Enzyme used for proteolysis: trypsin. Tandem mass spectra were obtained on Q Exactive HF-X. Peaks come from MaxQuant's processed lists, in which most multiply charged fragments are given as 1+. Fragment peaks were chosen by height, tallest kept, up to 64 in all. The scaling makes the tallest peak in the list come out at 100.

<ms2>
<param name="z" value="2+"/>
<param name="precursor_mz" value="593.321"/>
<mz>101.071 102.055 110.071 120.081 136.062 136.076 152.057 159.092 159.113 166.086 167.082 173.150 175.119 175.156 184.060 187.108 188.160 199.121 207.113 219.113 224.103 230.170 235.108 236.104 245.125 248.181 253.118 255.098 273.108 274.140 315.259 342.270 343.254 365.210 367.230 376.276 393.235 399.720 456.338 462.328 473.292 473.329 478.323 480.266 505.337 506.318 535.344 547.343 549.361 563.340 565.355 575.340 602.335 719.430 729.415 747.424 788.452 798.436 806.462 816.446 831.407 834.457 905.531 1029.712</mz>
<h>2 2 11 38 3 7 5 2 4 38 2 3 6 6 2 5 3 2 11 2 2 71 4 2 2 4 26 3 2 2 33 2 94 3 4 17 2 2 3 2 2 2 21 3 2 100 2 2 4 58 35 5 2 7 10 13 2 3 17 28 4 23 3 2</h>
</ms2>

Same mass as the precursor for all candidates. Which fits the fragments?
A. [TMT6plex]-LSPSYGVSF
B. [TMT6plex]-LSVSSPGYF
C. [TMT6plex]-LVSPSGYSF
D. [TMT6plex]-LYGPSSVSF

Choice D ([TMT6plex]-LYGPSSVSF). Matched b and y ions per candidate: 4 for A, 2 for B, 3 for C and 7 for D.

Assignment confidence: secure, 99%
Interpreted peaks: y1 at 166.086, y2 at 253.118, b1 at 343.254, b2 at 506.318, b3 at 563.340, b5 at 747.424, b6 at 834.457, y2-H2O at 235.108, b5-H2O at 729.415, b6-H2O at 816.446, a1 at 315.259, a2 at 478.323, a3 at 535.344, a5 at 719.430, a6 at 806.462, internal SV-CO at 159.113, internal SV at 187.108, internal SSV at 274.140, immonium F at 120.081, immonium Y at 136.076, cleaved tag at 230.170